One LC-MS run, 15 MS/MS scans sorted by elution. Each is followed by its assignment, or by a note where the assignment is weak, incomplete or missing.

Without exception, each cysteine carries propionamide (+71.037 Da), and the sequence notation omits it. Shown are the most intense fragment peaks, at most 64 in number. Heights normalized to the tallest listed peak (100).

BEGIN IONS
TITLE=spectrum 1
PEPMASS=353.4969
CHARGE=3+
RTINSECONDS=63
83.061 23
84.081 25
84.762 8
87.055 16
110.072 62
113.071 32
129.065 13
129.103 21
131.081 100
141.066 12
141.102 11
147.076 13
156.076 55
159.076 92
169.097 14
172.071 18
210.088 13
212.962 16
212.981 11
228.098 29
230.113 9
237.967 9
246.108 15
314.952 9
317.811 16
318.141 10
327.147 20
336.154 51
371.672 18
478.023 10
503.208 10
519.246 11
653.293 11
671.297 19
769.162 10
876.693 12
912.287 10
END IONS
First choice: ASSAAPAHGH(ox)H - 30%; ASSAAPAH(ox)GHH - 30%; ASSAAPAHGHH(ox) - 15%
Labelled peaks (first sequence): 110.072 is Imm-H | 131.081 is a(2) | 141.066 is b(2)-H2O | 141.102 is AP-CO internal | 156.076 is y(1) | 159.076 is b(2) | 169.097 is AP internal | 228.098 is b(3)-H2O | 230.113 is SAA internal | 246.108 is b(3) | 336.154 is y(6)^2 | 371.672 is y(7)^2 | 503.208 is y(4) | 671.297 is y(6)

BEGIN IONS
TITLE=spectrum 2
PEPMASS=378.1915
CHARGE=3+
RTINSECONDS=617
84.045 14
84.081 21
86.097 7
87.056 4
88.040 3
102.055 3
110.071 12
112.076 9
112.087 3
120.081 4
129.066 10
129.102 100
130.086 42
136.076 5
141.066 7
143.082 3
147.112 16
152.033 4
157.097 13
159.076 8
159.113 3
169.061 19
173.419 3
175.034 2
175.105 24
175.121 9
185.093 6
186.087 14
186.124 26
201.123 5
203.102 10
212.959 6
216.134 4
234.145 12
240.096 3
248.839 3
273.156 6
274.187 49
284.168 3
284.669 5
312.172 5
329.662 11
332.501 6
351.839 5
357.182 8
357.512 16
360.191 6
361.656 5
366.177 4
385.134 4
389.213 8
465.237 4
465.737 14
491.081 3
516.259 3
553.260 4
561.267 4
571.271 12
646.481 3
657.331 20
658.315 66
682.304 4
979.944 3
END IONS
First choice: TTSGKPGDN(deam)VR - 99%
Share of listed intensity explained: 34%
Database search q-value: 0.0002
Order taken from the database: S3-K5, G7-D8
Labelled peaks: 84.081 is Imm-K-NH3 | 88.040 is Imm-D | 112.087 is Imm-R-NH3 | 175.105 is a(2) | 175.121 is y(1) | 185.093 is b(2)-H2O | 203.102 is b(2) | 273.156 is SGK internal | 274.187 is y(2) | 329.662 is y(6)^2 | 385.134 is PGDN(deam) internal | 389.213 is y(3) | 465.737 is y(9)^2 | 516.259 is y(10)^2 | 561.267 is y(5) | 658.315 is y(6)

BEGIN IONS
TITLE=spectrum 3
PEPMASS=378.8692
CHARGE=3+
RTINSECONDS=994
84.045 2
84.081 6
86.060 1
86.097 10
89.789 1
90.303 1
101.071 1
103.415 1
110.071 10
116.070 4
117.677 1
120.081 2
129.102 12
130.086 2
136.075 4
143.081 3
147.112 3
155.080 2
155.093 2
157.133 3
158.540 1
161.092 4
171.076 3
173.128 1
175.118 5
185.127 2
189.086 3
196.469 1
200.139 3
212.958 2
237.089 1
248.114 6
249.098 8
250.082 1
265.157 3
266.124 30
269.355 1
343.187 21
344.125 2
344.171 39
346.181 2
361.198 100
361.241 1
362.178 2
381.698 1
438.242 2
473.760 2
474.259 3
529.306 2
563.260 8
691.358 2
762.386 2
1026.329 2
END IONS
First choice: STALAKPQM(diox)R - 40%
Labelled peaks: 84.045 is Imm-Q-NH3 | 84.081 is Imm-K-NH3 | 86.097 is Imm-L/I | 101.071 is Imm-Q | 161.092 is a(2) | 171.076 is b(2)-H2O | 175.118 is y(1) | 189.086 is b(2) | 346.181 is y(5)^2 | 381.698 is y(6)^2 | 438.242 is y(7)^2 | 473.760 is y(8)^2 | 474.259 is y(8)^2 iso1 | 563.260 is y(4) | 691.358 is y(5) | 762.386 is y(6)

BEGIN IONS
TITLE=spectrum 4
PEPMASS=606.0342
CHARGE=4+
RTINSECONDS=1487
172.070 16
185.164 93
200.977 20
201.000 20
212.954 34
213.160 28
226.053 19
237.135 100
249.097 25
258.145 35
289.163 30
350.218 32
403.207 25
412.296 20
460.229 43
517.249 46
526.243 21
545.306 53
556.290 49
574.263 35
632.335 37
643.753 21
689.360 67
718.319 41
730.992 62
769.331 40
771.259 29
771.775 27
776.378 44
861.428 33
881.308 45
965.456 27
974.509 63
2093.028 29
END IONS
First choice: VLQHYQECDKAEESGSGNVQK via the M+1 peak - 90%
Share of listed intensity explained: 27%
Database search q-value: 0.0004
Order taken from the database: V1-L2, Q3-E13, G17-K21
Labelled peaks: 185.164 is a(2) | 213.160 is b(2) | 258.145 is y(2)-NH3 | 545.306 is y(5) | 632.335 is y(6) | 689.360 is y(7) | 776.378 is y(8)

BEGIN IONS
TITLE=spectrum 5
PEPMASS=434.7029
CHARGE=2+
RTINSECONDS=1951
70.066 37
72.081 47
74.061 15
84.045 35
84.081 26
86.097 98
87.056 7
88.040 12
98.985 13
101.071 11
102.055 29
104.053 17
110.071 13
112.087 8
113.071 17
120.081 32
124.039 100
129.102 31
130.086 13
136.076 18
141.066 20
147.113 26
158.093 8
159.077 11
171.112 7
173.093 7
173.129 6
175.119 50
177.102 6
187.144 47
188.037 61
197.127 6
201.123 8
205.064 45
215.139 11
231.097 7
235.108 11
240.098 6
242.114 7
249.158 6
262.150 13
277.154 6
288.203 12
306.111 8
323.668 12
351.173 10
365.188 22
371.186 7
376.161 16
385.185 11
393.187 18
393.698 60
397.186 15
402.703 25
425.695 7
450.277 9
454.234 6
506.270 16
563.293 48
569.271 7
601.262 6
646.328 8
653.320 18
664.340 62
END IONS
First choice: GM(ox)TGIW(diox)R - 90%
Share of listed intensity explained: 37%
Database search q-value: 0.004
Order taken from the database: G1-M2
Labelled peaks: 74.061 is Imm-T | 86.097 is Imm-L/I | 104.053 is Imm-M | 112.087 is Imm-R-NH3 | 141.066 is b(2)-CH4SO | 158.093 is y(1)-NH3 | 175.119 is y(1) | 205.064 is b(2) | 242.114 is b(3)-CH4SO | 306.111 is b(3) | 323.668 is y(5)-H2O^2 | 376.161 is y(2)-NH3 | 393.187 is y(2) | 397.186 is y(6)-H2O^2 | 402.703 is precursor-CH4SO^2 | 425.695 is precursor-H2O^2 | 506.270 is y(3) | 563.293 is y(4) | 646.328 is y(5)-H2O | 664.340 is y(5)

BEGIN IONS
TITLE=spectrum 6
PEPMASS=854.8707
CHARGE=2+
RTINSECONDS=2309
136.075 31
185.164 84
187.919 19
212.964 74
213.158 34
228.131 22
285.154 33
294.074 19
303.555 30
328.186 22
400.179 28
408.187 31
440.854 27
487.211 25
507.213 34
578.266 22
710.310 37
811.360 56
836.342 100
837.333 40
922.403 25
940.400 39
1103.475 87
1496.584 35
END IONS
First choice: LVDDYYETSSQCSK - 99%
Share of listed intensity explained: 50%
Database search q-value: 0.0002
Order taken from the database: L1-V2, D4-Y5, S9-Q11, C12-K14
Labelled peaks: 136.075 is Imm-Y | 185.164 is a(2) | 213.158 is b(2) | 328.186 is b(3) | 408.187 is y(3) | 710.310 is y(6) | 811.360 is y(7) | 922.403 is y(8)-H2O | 940.400 is y(8) | 1103.475 is y(9) | 1496.584 is y(12)

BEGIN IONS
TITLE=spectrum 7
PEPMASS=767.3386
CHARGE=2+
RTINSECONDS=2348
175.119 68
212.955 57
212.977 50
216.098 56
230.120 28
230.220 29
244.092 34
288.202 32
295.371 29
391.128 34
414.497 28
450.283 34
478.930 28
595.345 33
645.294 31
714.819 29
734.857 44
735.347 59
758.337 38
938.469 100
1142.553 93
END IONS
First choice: NEM(ox)GFTEEEFKR via the M+1 peak - 90%
Share of listed intensity explained: 48%
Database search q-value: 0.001
Order taken from the database: N1-E2, G4-F5, T6-E9, F10-K11
Labelled peaks: 175.119 is y(1) | 216.098 is a(2) | 244.092 is b(2) | 391.128 is b(3) | 450.283 is y(3) | 645.294 is y(10)^2 | 938.469 is y(7) | 1142.553 is y(9)

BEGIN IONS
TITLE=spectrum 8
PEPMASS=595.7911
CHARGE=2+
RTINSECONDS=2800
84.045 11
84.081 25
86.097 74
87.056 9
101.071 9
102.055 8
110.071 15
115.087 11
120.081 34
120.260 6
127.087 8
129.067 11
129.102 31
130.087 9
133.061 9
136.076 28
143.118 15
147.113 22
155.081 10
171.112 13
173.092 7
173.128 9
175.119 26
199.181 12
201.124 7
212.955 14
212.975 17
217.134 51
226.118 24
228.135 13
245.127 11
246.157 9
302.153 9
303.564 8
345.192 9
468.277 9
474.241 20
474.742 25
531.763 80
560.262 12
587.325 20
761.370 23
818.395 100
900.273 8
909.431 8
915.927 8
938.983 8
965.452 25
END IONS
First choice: AGPFGCLNNAR - 99%
Share of listed intensity explained: 61%
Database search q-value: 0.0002
Order taken from the database: none
Labelled peaks: 86.097 is Imm-L/I | 87.056 is Imm-N | 101.071 is a(2) | 120.081 is Imm-F | 127.087 is GP-CO internal | 129.067 is b(2) | 155.081 is GP internal | 175.119 is y(1) | 217.134 is PF-CO internal | 226.118 is b(3) | 228.135 is LN internal | 245.127 is PF internal | 246.157 is y(2) | 474.241 is y(4) | 531.763 is y(9)^2 | 560.262 is y(10)^2 | 587.325 is y(5) | 761.370 is y(6) | 818.395 is y(7) | 965.452 is y(8)

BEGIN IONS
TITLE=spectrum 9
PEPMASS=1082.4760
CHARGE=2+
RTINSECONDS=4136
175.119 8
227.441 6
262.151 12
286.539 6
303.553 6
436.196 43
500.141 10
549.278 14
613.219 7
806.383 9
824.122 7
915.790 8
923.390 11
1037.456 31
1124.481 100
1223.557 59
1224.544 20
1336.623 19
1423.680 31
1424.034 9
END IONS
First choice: DEYREKSESGGSEYGTGPGR via the M+3 peak - 60%
Labelled peaks: 175.119 is y(1) | 1037.456 is b(8) | 1124.481 is b(9)

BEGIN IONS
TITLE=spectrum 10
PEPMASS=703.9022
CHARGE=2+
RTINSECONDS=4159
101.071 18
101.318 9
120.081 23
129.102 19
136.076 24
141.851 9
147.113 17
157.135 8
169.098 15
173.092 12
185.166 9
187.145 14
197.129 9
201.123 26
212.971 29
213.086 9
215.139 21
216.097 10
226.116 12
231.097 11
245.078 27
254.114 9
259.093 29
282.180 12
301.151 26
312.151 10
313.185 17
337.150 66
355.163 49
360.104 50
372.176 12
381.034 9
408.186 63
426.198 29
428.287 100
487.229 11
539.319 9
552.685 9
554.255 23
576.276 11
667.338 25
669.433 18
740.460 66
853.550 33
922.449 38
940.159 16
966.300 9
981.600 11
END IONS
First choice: GD(-h2o)VTAQIALQPALK - 75%; GDVT(-h2o)AQIALQPALK - 15%
Labelled peaks (first sequence): 101.071 is Imm-Q | 129.102 is y(1)-H2O | 147.113 is y(1) | 169.098 is PA internal | 173.092 is TA internal | 201.123 is VT internal | 226.116 is a(3) | 254.114 is b(3) | 282.180 is PAL internal | 301.151 is TAQ internal | 313.185 is AQI internal | 337.150 is b(4)-H2O | 355.163 is b(4) | 408.186 is b(5)-H2O | 426.198 is b(5) | 428.287 is y(4) | 539.319 is y(5)-NH3 | 554.255 is b(6) | 667.338 is b(7) | 669.433 is y(6) | 740.460 is y(7) | 853.550 is y(8) | 981.600 is y(9)

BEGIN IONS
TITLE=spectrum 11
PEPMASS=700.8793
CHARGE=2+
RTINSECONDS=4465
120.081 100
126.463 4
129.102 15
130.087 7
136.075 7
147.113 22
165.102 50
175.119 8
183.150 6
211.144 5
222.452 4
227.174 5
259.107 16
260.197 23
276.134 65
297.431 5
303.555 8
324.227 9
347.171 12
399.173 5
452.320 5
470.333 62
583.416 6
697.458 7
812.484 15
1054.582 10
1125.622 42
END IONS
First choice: FQANQDNLPILK - 99%
Share of listed intensity explained: 83%
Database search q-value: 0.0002
Order taken from the database: F1-Q2, N4-Q5, P9-I10
Labelled peaks: 120.081 is Imm-F | 129.102 is y(1)-H2O | 130.087 is y(1)-NH3 | 147.113 is y(1) | 183.150 is LP-CO internal | 211.144 is LP internal | 227.174 is IL internal | 259.107 is b(2)-NH3 | 260.197 is y(2) | 276.134 is b(2) | 324.227 is LPI internal | 347.171 is b(3) | 452.320 is y(4)-H2O | 470.333 is y(4) | 583.416 is y(5) | 697.458 is y(6) | 812.484 is y(7) | 1054.582 is y(9) | 1125.622 is y(10)

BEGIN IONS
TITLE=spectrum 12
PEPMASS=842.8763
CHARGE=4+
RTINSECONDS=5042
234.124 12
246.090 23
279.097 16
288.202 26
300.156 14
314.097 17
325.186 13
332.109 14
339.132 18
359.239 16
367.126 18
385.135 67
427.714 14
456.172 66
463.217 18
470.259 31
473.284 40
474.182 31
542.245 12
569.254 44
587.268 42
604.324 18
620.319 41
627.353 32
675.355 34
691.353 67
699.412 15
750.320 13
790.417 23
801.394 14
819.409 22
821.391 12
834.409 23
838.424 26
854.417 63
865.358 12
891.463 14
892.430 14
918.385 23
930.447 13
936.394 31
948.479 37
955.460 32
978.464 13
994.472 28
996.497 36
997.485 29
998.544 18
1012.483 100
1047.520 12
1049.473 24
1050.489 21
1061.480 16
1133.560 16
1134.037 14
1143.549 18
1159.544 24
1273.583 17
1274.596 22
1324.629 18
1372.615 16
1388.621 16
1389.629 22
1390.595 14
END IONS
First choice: EDSAALYDAIMNAGQEEGIDNFGTYAM(ox)NALR via the M+2 peak - 60%; EDSAALYDAIMN(deam)AGQEEGIDNFGTYAM(ox)NALR via the M+1 peak - 30%; EDSAALYDAIMNAGQ(deam)EEGIDNFGTYAM(ox)NALR via the M+1 peak - 5%
Labelled peaks (first sequence): 246.090 is MN internal | 279.097 is YD internal | 288.202 is y(2) | 300.156 is DAI internal | 314.097 is b(3)-H2O | 332.109 is b(3) | 359.239 is y(3) | 385.135 is b(4)-H2O | 427.714 is y(7)^2 | 456.172 is b(5)-H2O | 463.217 is ALYD internal | 473.284 is y(4) | 474.182 is b(5) | 569.254 is b(6)-H2O | 587.268 is b(6) | 620.319 is y(5) | 627.353 is y(6)-CH4SO | 691.353 is y(6) | 750.320 is b(7) | 790.417 is y(7)-CH4SO | 854.417 is y(7) | 865.358 is b(8) | 891.463 is y(8)-CH4SO | 918.385 is b(9)-H2O | 936.394 is b(9) | 955.460 is y(8) | 994.472 is y(9)-H2O | 1012.483 is y(9) | 1049.473 is b(10) | 1159.544 is y(10) | 1273.583 is y(11) | 1274.596 is y(11) iso1 | 1324.629 is y(12)-CH4SO | 1388.621 is y(12) | 1389.629 is y(12) iso1 | 1390.595 is y(25)^2

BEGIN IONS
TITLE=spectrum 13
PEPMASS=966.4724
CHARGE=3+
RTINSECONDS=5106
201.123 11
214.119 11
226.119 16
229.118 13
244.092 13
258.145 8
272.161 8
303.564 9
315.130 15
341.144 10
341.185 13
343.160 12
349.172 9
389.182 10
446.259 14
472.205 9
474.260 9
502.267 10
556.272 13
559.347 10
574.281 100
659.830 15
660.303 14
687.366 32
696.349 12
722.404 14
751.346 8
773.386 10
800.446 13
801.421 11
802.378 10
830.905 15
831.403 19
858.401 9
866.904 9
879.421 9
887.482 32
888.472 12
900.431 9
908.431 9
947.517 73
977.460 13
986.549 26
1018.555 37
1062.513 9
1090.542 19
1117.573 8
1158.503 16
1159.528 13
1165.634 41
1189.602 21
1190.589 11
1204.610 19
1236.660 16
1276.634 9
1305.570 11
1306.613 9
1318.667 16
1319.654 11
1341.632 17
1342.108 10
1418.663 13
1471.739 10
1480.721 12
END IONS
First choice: DKPSGINMEGEFLTTASMVSILPQDSK via the M+2 peak - 90%
Share of listed intensity explained: 36%
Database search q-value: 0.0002
Order taken from the database: D1-P3, S4-E11, T14-A16, P23-Q24, D25-K27
Labelled peaks: 226.119 is b(2)-H2O | 258.145 is SGI internal | 341.144 is PQD internal | 341.185 is b(3) | 349.172 is y(3) | 389.182 is ASMV internal | 556.272 is y(5)-H2O | 574.281 is y(5) | 687.366 is y(6) | 751.346 is b(14)-H2O^2 | 800.446 is y(7) | 802.378 is b(15)-NH3^2 | 887.482 is y(8) | 986.549 is y(9) | 1117.573 is y(10) | 1158.503 is b(11) | 1204.610 is y(11) | 1305.570 is b(12) | 1418.663 is b(13)

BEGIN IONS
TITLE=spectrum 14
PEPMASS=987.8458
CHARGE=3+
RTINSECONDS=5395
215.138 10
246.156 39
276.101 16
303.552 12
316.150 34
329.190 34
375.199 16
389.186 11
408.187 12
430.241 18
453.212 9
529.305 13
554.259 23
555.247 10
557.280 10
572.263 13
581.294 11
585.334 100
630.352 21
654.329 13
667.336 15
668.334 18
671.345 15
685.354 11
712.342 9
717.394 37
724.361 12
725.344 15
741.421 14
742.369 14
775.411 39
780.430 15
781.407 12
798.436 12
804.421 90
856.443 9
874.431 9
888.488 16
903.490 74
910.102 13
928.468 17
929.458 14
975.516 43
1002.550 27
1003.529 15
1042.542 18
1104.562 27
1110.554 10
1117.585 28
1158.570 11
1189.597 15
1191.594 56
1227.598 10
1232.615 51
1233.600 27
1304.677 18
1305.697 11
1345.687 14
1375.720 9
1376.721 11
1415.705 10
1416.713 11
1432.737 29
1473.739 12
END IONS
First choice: SVEIQNALGSDIIM(ox)QLDDVVSSTVTGPR via the M+1 peak - 85%
Share of listed intensity explained: 39%
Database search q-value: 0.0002
Order taken from the database: S1-E3, I4-N6, L8-I12, I13-M14, G26-R28
Labelled peaks: 316.150 is b(3) | 329.190 is y(3) | 389.186 is IM(ox)Q internal | 430.241 is y(4) | 529.305 is y(5) | 630.352 is y(6) | 671.345 is b(6) | 717.394 is y(7) | 724.361 is b(7)-H2O | 725.344 is b(7)-NH3 | 742.369 is b(7) | 804.421 is y(8) | 903.490 is y(9) | 1002.550 is y(10) | 1117.585 is y(11) | 1227.598 is b(12) | 1232.615 is y(12) | 1345.687 is y(13) | 1473.739 is y(14)

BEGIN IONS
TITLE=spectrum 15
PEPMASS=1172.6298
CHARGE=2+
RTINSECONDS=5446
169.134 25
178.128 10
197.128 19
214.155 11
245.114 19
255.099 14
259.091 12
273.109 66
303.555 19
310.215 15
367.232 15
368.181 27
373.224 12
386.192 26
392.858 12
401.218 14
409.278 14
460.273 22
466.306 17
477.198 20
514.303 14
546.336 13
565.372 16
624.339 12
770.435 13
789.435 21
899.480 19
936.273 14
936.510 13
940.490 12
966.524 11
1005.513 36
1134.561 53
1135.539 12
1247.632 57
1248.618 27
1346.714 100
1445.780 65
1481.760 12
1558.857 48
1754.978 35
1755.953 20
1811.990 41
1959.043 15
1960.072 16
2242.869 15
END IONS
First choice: E(me)EIFGPVLVVLETDTLDEAIK - 45%; EE(me)IFGPVLVVLETDTLDEAIK - 45%
Labelled peaks (first sequence): 169.134 is PV-CO internal | 197.128 is PV internal | 245.114 is a(2) | 255.099 is b(2)-H2O | 273.109 is b(2) | 310.215 is PVL internal | 367.232 is GPVL internal | 368.181 is b(3)-H2O | 386.192 is b(3) | 401.218 is FGPV internal | 409.278 is PVLV internal | 460.273 is y(4) | 789.435 is y(7) | 899.480 is b(8) | 1005.513 is y(9) | 1134.561 is y(10) | 1247.632 is y(11) | 1346.714 is y(12) | 1445.780 is y(13) | 1558.857 is y(14) | 1754.978 is y(16) | 1811.990 is y(17) | 1959.043 is y(18)

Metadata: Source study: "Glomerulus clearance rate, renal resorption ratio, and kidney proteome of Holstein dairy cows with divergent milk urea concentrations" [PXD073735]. The sample was sourced from Bos taurus. The sample: strain: German Holstein; material: kidney cortex and medulla; medium: total mixed ration, 15% crude protein. Proteolysis was carried out with trypsin. MS used: Q Exactive HF.